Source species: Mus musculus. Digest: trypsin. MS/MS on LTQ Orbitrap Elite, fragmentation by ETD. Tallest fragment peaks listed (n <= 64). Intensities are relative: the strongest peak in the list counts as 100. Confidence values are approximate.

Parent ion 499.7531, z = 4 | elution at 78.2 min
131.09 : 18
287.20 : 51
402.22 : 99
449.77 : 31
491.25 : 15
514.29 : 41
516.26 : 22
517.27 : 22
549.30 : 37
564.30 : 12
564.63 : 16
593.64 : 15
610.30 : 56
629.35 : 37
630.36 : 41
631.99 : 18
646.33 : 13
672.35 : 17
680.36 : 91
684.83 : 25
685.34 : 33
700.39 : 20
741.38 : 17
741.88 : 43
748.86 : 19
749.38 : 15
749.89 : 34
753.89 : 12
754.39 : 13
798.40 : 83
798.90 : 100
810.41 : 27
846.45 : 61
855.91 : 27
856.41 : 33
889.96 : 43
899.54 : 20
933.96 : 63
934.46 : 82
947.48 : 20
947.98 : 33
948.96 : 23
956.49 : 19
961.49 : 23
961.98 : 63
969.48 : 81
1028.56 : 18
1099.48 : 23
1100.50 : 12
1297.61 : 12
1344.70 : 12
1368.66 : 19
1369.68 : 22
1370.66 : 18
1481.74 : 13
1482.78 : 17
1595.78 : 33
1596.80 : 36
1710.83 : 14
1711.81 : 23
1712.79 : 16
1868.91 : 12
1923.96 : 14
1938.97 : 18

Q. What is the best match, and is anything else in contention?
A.
#1 SDSAIYRC[Carbamidomethyl]EVVALNDRK 0.99

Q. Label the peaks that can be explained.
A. 798.90 c14++ isotope | 402.22 z3 | 798.40 c14++ | 934.46 c16++ isotope | 933.96 c16++ | 287.20 z2 | 514.29 z9++ | 630.36 z5+H | 629.35 z5 | 1596.80 c14 isotope | 1595.78 c14 | 856.41 c15++ isotope | 449.77 z8++ | 810.41 c7 | 855.91 c15++ | 684.83 c12++ | 1099.48 c9 | 517.27 z4+H | 516.26 z4 | 700.39 z6 | 899.54 z8+H | 1368.66 c12 | 131.09 z1 | 672.35 z11++ | 741.38 c13++ | 564.63 z14+++ isotope | 491.25 c5 | 1710.83 c15 | 1481.74 c13 | 754.39 z12++ isotope | 753.89 z12++ | 564.30 z14+++

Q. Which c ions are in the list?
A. c5, c7, c9, c12, c13, c14, c15 and c16.

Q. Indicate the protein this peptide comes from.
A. Junctional adhesion molecule C (Jam3, Q9D8B7), residues 108 to 124.